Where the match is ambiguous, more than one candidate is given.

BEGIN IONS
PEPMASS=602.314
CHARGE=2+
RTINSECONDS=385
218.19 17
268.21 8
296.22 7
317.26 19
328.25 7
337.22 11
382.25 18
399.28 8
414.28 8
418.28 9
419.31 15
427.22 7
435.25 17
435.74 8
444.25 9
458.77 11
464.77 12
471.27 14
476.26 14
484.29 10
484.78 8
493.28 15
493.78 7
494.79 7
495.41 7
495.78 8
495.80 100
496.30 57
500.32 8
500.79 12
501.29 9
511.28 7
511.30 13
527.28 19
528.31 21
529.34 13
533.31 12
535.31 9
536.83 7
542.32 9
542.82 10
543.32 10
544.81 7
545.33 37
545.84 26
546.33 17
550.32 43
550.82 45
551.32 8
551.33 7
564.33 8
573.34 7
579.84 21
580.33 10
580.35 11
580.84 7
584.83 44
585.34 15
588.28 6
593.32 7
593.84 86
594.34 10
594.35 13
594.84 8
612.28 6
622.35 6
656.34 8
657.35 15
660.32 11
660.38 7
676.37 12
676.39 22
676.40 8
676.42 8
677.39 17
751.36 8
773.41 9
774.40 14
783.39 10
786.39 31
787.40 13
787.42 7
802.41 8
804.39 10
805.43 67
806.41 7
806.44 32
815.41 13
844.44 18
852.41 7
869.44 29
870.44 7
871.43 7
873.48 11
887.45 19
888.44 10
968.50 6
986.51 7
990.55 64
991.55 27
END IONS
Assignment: NVK[Carbamidomethyl]EEETVAK
Estimated confidence: 0.90
Could also be: none found
Cleavages seen: 8 of 9; From protein: Small ribosomal subunit protein eS8A (RPS8A, P0CX39); Measured neutral mass: 1202.613 Da
Fragment ions: y2 218.19, y3 317.26, b3-NH3 382.25, b3 399.28, y4 418.28, y8^2+ 495.80, a4 500.32, b4-NH3 511.30, b4 528.31, y9^2+ 545.33, precursor-H2O^2+ 593.32, b5 657.35, y6 676.39, b6 786.39, y7 805.43, y7 isotope 806.41, b7-H2O 869.44, b7 887.45, b7 isotope 888.44, b8-H2O 968.50, b8 986.51, y8 990.55, y8 isotope 991.55

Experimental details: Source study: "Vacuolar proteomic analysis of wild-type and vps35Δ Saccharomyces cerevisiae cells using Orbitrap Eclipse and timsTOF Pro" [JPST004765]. The sample was taken from Saccharomyces cerevisiae. Sample conditions: strain: BY4741; material: isolated vacuoles; genotype: vps35 deletion; time: stationary phase. Cleaved with trypsin. Fragment masses are of low resolution, good to about 0.5 m/z.